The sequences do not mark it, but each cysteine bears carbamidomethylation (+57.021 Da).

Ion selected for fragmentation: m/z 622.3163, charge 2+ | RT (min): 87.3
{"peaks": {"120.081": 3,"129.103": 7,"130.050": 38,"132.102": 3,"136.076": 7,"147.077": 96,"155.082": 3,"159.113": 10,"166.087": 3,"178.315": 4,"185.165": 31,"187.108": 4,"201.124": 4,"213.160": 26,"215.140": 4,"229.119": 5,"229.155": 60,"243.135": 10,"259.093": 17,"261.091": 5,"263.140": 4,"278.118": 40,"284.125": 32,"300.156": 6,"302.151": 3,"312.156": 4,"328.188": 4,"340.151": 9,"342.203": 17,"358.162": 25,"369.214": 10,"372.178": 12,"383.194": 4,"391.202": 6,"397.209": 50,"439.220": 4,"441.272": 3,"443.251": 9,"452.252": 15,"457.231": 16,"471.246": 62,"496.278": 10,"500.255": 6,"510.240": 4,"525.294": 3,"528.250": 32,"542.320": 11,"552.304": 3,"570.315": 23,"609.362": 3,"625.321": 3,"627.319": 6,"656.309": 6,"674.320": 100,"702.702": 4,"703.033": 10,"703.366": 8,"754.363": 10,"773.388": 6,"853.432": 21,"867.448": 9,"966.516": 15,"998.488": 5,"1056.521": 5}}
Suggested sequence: VIEEVPGELMQ
How sure: very strong, 99%
Other contenders: none
PTMs: none
Precursor mass error: +1.2 ppm
Backbone bonds with an ion: 7 of 10
Precursor neutral mass: 1242.618 Da
Peptide ends: one end was not made by the enzyme
Matched peaks:
y1 147.077
y2 278.118
y3 391.202
y6 674.320
y7 773.388
b2 213.160
b3 342.203
b4 471.246
b5 570.315
b8 853.432
b9 966.516
y1-17 130.050
y2-17 261.091
y6-18 656.309
b5-18 552.304
a2 185.165
a4 443.251
a5 542.320
internal-PG 155.082
internal-EV-28 201.124
internal-IE-28 215.140
internal-EV 229.119
internal-IE 243.135
internal-EE 259.093
internal-PGE 284.125
internal-GEL 300.156
internal-EEV-18 340.151
internal-EEV 358.162
internal-IEE 372.178
internal-EVPG 383.194
internal-PGEL 397.209
internal-PGELM 528.250

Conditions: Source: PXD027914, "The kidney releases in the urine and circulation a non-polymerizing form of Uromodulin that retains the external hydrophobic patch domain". The sample under study is from Homo sapiens. Digestion was done with chymotrypsin. The technique used to fragment the peptides was HCD.